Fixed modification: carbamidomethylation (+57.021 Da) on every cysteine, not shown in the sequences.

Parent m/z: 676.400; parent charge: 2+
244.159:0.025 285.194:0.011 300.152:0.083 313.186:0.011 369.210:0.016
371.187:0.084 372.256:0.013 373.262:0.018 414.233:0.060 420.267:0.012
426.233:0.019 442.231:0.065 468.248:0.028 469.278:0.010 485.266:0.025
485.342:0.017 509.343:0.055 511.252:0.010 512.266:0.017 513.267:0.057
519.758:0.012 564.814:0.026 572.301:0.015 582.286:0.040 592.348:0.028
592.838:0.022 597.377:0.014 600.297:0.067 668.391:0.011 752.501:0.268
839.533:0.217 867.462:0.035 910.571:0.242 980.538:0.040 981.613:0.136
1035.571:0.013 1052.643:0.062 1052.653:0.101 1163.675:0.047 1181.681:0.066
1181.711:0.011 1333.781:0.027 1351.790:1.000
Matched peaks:
1351.790 precursor
752.501 y7
910.571 y9
839.533 y8
981.613 y10
371.187 b4
300.152 b3
600.297 b7
1181.681 y12
442.231 b5
1052.643 y11
414.233 a5
513.267 b6
509.343 int(PGLLK)
1163.675 y12-H2O
980.538 b11
582.286 b7-H2O
867.462 b10
485.342 y4
572.301 a7
372.256 y3
420.267 y8++
Shortlist:
1) GLEAAASPGLLKPK (high, 99%)
Modified residues: none
Formula: C61H106N16O18
Calculated monoisotopic mass: 1350.7871 Da
Bond coverage: 8 of 13
Observed mass: 1350.785 Da
Order not shown by the fragments: G1-L2, P8-L10, K12-K14

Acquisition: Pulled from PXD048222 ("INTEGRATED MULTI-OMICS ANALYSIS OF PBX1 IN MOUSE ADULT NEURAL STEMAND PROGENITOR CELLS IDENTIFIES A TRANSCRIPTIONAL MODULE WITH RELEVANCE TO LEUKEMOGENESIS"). Taxon: Mus musculus. Enzyme: trypsin. Instrument used: timsTOF Pro 2. Multiply charged fragments may be listed at their singly charged m/z, since the data were charge-deconvoluted.